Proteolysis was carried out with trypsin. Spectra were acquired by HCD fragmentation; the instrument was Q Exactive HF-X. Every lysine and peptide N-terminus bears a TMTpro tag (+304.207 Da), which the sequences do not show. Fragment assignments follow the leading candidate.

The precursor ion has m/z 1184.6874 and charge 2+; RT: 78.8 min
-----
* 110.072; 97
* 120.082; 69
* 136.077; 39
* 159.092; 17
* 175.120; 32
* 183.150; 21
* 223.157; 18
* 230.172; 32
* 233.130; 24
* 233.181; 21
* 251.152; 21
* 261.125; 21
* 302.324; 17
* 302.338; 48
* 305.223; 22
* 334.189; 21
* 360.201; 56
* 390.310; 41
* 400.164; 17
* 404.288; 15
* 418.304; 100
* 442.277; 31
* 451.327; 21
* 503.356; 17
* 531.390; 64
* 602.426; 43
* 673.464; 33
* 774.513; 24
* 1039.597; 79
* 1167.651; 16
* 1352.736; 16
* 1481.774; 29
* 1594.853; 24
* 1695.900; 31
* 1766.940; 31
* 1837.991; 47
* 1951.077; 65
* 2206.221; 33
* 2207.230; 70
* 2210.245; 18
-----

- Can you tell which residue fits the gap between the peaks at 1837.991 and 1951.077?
  The difference is 113.086, which corresponds to leucine or isoleucine (L/I), residue mass 113.084.

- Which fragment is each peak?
  175.120: y1 +R
360.201: y3 +NA
1039.597: y9
1167.651: y10 +Q
1352.736: y12 +NA
1481.774: y13 +E
1594.853: y14 +I
1695.900: y15 +T
1766.940: y16 +A
1837.991: y17 +A
1951.077: y18 +I
418.304: b1 +I
531.390: b2 +I
602.426: b3 +A
673.464: b4 +A
774.513: b5 +T
390.310: a1

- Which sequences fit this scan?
  * IIAATIENAQPILQIDNAR (99%)